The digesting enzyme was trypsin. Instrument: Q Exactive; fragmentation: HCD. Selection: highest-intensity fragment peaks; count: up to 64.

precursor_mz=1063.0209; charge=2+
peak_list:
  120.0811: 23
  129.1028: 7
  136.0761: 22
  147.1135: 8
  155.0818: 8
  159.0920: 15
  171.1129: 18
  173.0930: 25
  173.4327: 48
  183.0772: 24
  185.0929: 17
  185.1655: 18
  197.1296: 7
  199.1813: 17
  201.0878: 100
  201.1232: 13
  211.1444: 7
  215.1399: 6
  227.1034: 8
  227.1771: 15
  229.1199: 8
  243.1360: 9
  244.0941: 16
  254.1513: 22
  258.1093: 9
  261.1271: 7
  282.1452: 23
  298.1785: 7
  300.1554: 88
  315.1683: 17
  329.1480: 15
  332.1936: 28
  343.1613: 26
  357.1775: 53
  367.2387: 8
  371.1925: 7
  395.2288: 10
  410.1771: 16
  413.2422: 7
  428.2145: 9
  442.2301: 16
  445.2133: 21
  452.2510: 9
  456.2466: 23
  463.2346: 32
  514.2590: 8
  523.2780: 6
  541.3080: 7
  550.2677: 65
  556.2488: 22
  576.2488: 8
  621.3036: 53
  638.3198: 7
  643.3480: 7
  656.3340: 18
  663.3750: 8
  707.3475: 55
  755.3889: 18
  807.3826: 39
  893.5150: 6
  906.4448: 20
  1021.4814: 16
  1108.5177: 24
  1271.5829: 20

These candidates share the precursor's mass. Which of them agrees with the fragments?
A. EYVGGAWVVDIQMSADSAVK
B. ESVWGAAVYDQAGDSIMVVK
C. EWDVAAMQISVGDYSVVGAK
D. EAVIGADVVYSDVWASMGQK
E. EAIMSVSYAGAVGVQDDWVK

D, namely EAVIGADVVYSDVWASMGQK. Matching b and y ions: 1 for A, 1 for B, 1 for C, 16 for D and 4 for E.

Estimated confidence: 0.99
Fragment ions: y1 at 147.1135, y3 at 332.1936, y4 at 463.2346, y5 at 550.2677, y6 at 621.3036, y7 at 807.3826, y8 at 906.4448, y9 at 1021.4814, y10 at 1108.5177, y11 at 1271.5829, b2 at 201.0878, b3 at 300.1554, b4 at 413.2422, b6 at 541.3080, b7 at 656.3340, b8 at 755.3889, y1-H2O at 129.1028, y3-NH3 at 315.1683, b2-H2O at 183.0772, b3-H2O at 282.1452, b4-H2O at 395.2288, b5-H2O at 452.2510, b7-H2O at 638.3198, a2 at 173.0930, internal-AV at 171.1129, internal-GAD at 244.0941, internal-GADV at 343.1613, internal-IGAD at 357.1775, imm(Y) at 136.0761, imm(W) at 159.0920